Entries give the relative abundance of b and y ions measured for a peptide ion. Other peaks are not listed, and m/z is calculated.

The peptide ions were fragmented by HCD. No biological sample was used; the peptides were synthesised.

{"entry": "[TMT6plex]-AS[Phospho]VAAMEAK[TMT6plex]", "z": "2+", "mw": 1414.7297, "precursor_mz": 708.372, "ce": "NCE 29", "peak_list": [[301.2073, 770, "b(1)+"], [376.2757, 1000, "y(1)+"], [447.3128, 770, "y(2)+"], [468.2057, 400, "b(2)+"], [576.3555, 390, "y(3)+"], [638.3112, 420, "b(4)+"], [707.3959, 600, "y(4)+"], [778.4330, 540, "y(5)+"], [849.4702, 870, "y(6)+"], [948.5386, 590, "y(7)+"], [969.4314, 150, "b(7)+"]]}

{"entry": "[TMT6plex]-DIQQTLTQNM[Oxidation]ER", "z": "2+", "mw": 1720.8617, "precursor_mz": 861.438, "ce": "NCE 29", "peak_list": [[175.1190, 720, "y(1)+"], [345.1971, 1000, "b(1)+"], [458.2812, 740, "b(2)+"], [565.2399, 120, "y(4)+"], [586.3398, 650, "b(3)+"], [714.3984, 440, "b(4)+"], [815.4460, 540, "b(5)+"], [928.5301, 610, "b(6)+"], [1008.4778, 320, "y(8)+"], [1029.5778, 320, "b(7)+"], [1136.5365, 290, "y(9)+"], [1157.6364, 160, "b(8)+"], [1264.5950, 410, "y(10)+"], [1377.6791, 160, "y(11)+"], [1547.7573, 160, "b(11)+"]]}

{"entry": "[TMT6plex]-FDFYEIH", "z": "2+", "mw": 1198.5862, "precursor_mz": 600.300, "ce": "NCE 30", "peak_list": [[156.0768, 1000, "y(1)+"], [269.1608, 230, "y(2)+"], [377.2386, 20, "b(1)+"], [398.2034, 20, "y(3)+"], [492.2656, 130, "b(2)+"], [639.3340, 140, "b(3)+"], [708.3351, 20, "y(5)+"], [802.3973, 160, "b(4)+"], [931.4399, 700, "b(5)+"], [1044.5239, 260, "b(6)+"]]}

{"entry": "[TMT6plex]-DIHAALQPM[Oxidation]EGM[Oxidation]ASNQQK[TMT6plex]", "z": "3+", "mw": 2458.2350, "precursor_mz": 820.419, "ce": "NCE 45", "peak_list": [[298.1737, 1000, "b(3)++"], [333.6923, 560, "b(4)++"], [345.1971, 700, "b(1)+"], [369.2108, 340, "b(5)++"], [376.2757, 310, "y(1)+"], [425.7528, 30, "b(6)++"], [458.2812, 780, "b(2)+"], [489.7821, 30, "b(7)++"], [504.3343, 180, "y(2)+"], [595.3401, 560, "b(3)+"], [632.3929, 80, "y(3)+"], [666.3773, 460, "b(4)+"], [737.4144, 400, "b(5)+"], [746.4358, 80, "y(4)+"], [833.4678, 90, "y(5)+"], [850.4984, 90, "b(6)+"], [904.5049, 60, "y(6)+"], [978.5570, 40, "b(7)+"]]}

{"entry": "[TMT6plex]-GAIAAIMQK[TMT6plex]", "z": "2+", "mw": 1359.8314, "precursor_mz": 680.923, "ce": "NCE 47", "peak_list": [[287.1917, 790, "b(1)+"], [358.2288, 1000, "b(2)+"], [376.2757, 550, "y(1)+"], [471.3128, 550, "b(3)+"], [504.3343, 150, "y(2)+"], [542.3500, 860, "b(4)+"], [613.3871, 690, "b(5)+"], [635.3748, 150, "y(3)+"], [726.4711, 150, "b(6)+"], [748.4589, 60, "y(4)+"], [819.4960, 50, "y(5)+"], [857.5116, 50, "b(7)+"], [890.5331, 30, "y(6)+"]]}

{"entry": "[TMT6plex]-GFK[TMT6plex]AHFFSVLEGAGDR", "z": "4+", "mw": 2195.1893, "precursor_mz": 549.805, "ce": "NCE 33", "peak_list": [[175.1190, 140, "y(1)+"], [209.6059, 12, "y(4)++"], [290.1459, 12, "y(2)+"], [333.8762, 314, "b(5)+++"], [347.1674, 105, "y(3)+"], [359.1799, 23, "y(7)++"], [382.8990, 407, "b(6)+++"], [396.2626, 23, "b(3)++"], [418.2045, 70, "y(4)+"], [431.7812, 314, "b(4)++"], [431.9218, 279, "b(7)+++"], [460.9325, 558, "b(8)+++"], [475.2259, 651, "y(5)+"], [493.9553, 93, "b(9)+++"], [500.3106, 1000, "b(5)++"], [531.6500, 35, "b(10)+++"], [573.8448, 267, "b(6)++"], [574.6642, 23, "b(11)+++"], [593.6713, 12, "b(12)+++"], [604.2686, 570, "y(6)+"], [647.3790, 128, "b(7)++"], [690.8951, 244, "b(8)++"], [717.3526, 372, "y(7)+"], [740.4293, 151, "b(9)++"], [796.9713, 35, "b(10)++"], [816.4210, 58, "y(8)+"], [903.4531, 140, "y(9)+"], [1050.5215, 35, "y(10)+"]]}

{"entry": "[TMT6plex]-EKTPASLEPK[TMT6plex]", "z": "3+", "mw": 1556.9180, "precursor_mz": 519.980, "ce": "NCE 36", "peak_list": [[237.1679, 170, "y(2)++"], [376.2757, 250, "y(1)+"], [378.7263, 20, "b(5)++"], [422.2423, 30, "b(6)++"], [473.3285, 1000, "y(2)+"], [478.7843, 20, "b(7)++"], [487.3078, 140, "b(2)+"], [588.3555, 170, "b(3)+"], [602.3711, 100, "y(3)+"], [715.4551, 40, "y(4)+"], [756.4453, 50, "b(5)+"], [802.4872, 60, "y(5)+"], [843.4774, 60, "b(6)+"], [873.5243, 20, "y(6)+"], [956.5614, 20, "b(7)+"], [1085.6040, 20, "b(8)+"]]}

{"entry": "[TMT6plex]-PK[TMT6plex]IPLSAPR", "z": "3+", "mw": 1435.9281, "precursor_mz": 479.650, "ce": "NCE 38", "peak_list": [[175.1190, 330, "y(1)+"], [272.1717, 160, "y(2)+"], [320.6925, 50, "y(6)++"], [342.7441, 990, "b(2)++"], [343.2088, 40, "y(3)+"], [399.2861, 1000, "b(3)++"], [430.2408, 210, "y(4)+"], [447.8125, 50, "b(4)++"], [504.3545, 350, "b(5)++"], [543.3250, 120, "y(5)+"], [547.8705, 670, "b(6)++"], [555.8635, 60, "y(8)++"], [583.3891, 250, "b(7)++"], [684.4809, 70, "b(2)+"], [753.4617, 90, "y(7)+"], [797.5649, 40, "b(3)+"], [1110.7196, 10, "y(8)+"]]}

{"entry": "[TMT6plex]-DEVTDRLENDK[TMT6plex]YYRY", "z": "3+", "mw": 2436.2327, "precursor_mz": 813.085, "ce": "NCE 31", "peak_list": [[338.1823, 50, "y(2)+"], [345.1971, 420, "b(1)+"], [473.2456, 230, "b(6)++"], [474.2397, 210, "b(2)+"], [511.2870, 300, "y(5)++"], [573.3082, 80, "b(3)+"], [594.3089, 210, "b(8)++"], [625.8220, 130, "y(7)++"], [651.3304, 90, "b(9)++"], [664.3090, 30, "y(4)+"], [674.3558, 90, "b(4)+"], [708.8439, 1000, "b(10)++"], [746.8853, 40, "y(9)++"], [789.3828, 570, "b(5)+"], [824.9359, 770, "y(10)++"], [982.5074, 100, "y(13)++"], [1021.5668, 390, "y(5)+"], [1047.0287, 240, "y(14)++"], [1050.5361, 70, "b(13)++"], [1250.6367, 40, "y(7)+"], [1416.6804, 30, "b(10)+"], [1492.7633, 40, "y(9)+"]]}

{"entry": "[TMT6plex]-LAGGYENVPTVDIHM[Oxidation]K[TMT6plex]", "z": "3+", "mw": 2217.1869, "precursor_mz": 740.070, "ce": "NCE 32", "peak_list": [[330.6887, 240, "y(3)++"], [343.2543, 90, "b(1)+"], [376.2757, 240, "y(1)+"], [387.2307, 140, "y(4)++"], [414.2914, 70, "b(2)+"], [444.7442, 70, "y(5)++"], [471.3128, 40, "b(3)+"], [494.2784, 70, "y(6)++"], [523.3112, 230, "y(2)+"], [528.3343, 220, "b(4)+"], [544.8022, 20, "y(7)++"], [593.3286, 420, "y(8)++"], [642.8628, 30, "y(9)++"], [660.3701, 250, "y(3)+"], [691.3976, 350, "b(5)+"], [773.4541, 80, "y(4)+"], [820.4402, 440, "b(6)+"], [848.4488, 50, "b(14)++"], [888.4811, 130, "y(5)+"], [921.9665, 10, "b(15)++"], [934.4832, 1000, "b(7)+"], [938.4772, 20, "y(15)++"], [987.5494, 40, "y(6)+"], [1033.5516, 710, "b(8)+"], [1088.5972, 50, "y(7)+"], [1185.6499, 320, "y(8)+"], [1231.6520, 30, "b(10)+"], [1330.7205, 20, "b(11)+"], [1445.7474, 110, "b(12)+"], [1558.8314, 40, "b(13)+"]]}

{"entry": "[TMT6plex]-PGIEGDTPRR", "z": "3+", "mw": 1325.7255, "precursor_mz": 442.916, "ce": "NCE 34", "peak_list": [[175.1190, 170, "y(1)+"], [214.6400, 80, "y(3)++"], [265.1639, 1000, "y(4)++"], [322.6774, 20, "y(5)++"], [351.1881, 270, "y(6)++"], [384.2444, 190, "b(2)+"], [415.7094, 30, "y(7)++"], [472.2514, 10, "y(8)++"], [497.3285, 270, "b(3)+"], [500.7621, 30, "y(9)++"], [529.3205, 70, "y(4)+"], [576.8141, 90, "b(9)++"], [626.3711, 140, "b(4)+"], [683.3926, 40, "b(5)+"], [701.3689, 30, "y(6)+"], [798.4195, 380, "b(6)+"], [830.4115, 20, "y(7)+"], [899.4672, 10, "b(7)+"]]}